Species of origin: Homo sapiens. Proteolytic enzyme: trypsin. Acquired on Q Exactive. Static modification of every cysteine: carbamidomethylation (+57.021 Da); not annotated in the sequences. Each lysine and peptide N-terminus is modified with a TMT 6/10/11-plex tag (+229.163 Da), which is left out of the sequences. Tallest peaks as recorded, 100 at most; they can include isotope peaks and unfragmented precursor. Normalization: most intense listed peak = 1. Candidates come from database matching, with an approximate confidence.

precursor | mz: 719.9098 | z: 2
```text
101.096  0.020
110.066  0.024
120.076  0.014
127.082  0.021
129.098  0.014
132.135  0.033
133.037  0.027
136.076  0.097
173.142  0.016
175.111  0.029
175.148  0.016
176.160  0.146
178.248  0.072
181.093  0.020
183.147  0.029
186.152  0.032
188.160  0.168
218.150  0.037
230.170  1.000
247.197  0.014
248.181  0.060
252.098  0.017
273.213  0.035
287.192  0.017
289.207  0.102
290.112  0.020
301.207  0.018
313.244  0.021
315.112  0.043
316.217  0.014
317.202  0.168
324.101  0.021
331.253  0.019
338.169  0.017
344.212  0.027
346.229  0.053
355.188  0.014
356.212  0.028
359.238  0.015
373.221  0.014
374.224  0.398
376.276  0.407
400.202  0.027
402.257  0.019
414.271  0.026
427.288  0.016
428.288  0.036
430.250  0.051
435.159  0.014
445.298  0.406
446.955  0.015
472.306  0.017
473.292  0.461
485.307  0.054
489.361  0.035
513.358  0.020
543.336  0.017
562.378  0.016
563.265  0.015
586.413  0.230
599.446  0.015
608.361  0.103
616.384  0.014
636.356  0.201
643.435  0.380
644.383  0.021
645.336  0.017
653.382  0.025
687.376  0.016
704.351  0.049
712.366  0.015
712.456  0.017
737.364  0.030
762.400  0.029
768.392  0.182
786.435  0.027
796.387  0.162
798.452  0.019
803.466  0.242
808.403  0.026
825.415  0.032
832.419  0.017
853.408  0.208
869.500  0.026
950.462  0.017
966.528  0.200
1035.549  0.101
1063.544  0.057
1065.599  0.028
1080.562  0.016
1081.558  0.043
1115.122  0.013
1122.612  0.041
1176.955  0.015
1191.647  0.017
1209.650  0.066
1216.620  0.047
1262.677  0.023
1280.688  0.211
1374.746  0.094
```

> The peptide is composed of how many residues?
It contains 9 residues.

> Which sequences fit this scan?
{"SGVYCGPLK": "99%"}

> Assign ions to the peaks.
* 376.276 = y1+
* 489.361 = y2+
* 586.413 = y3+
* 643.435 = y4+
* 803.466 = y5+
* 966.528 = y6+
* 1065.599 = y7+
* 1122.612 = y8+
* 317.202 = b1+
* 374.224 = b2+
* 473.292 = b3+
* 636.356 = b4+
* 796.387 = b5+
* 853.408 = b6+
* 950.462 = b7+
* 1063.544 = b8+
* 786.435 = y5-NH3+
* 356.212 = b2-H2O+
* 289.207 = a1+
* 346.229 = a2+
* 445.298 = a3+
* 608.361 = a4+
* 768.392 = a5+
* 825.415 = a6+
* 1035.549 = a8+
* 315.112 = internal-CGP
* 324.101 = internal-YC
* 136.076 = immonium Y
* 230.170 = intact tag

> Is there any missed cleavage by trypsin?
None.

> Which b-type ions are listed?
b1, b2, b3, b4, b5, b6, b7 and b8.